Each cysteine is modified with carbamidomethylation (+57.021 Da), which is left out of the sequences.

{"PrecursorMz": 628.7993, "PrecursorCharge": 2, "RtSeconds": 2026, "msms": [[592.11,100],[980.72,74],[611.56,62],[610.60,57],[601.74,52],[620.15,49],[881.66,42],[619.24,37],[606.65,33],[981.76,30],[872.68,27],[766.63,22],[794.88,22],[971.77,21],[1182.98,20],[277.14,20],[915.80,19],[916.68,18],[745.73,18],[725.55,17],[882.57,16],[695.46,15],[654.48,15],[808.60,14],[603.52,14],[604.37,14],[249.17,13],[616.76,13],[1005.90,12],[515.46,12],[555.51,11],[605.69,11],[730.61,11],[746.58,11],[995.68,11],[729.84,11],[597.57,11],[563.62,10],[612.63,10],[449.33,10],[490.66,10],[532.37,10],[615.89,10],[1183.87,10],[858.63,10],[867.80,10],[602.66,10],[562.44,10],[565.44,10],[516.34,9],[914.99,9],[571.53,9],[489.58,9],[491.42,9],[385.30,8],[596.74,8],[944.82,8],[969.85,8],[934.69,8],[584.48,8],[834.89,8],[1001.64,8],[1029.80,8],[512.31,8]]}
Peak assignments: 249.17 (a2), 277.14 (b2), 489.58 (y4), 555.51 (y9^2), 603.52 (y5), 620.15 (parent-18^2), 654.48 (b5), 766.63 (y6), 881.66 (y7), 980.72 (y8), 981.76 (y8+i), 995.68 (b8)
Proposed sequence: FEVDYNNISR (almost certain, 99%)
Mods: none
Formula: C55H81N15O19
Calculated mass: 1255.5833 Da
Matched intensity: 26%
Bond coverage: 7 of 9
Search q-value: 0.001
Protein match: Prolipoprotein (TS59_0850, A0AAE2EIC8)
Location: 134-143
Order taken from the database: N7-I8, S9-R10

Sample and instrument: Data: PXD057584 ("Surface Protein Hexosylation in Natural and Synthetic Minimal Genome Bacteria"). Species in the dataset: Mycoplasmoides genitalium G37 and Mycoplasma mycoides subsp. capri str. GM12. Experimental condition: strain: JCVI-Syn3A; material: membrane-enriched cell fraction; genotype: synthetic minimal genome; medium: SP4 medium with 3 mg/mL maltose; time: stationary phase; extract: trypsin/Lys-C digest, C18 cleanup. Proteins were cut into peptides with trypsin. MS/MS acquired on LTQ Orbitrap Velos Pro. Expect fragment mass errors of up to 0.5 m/z.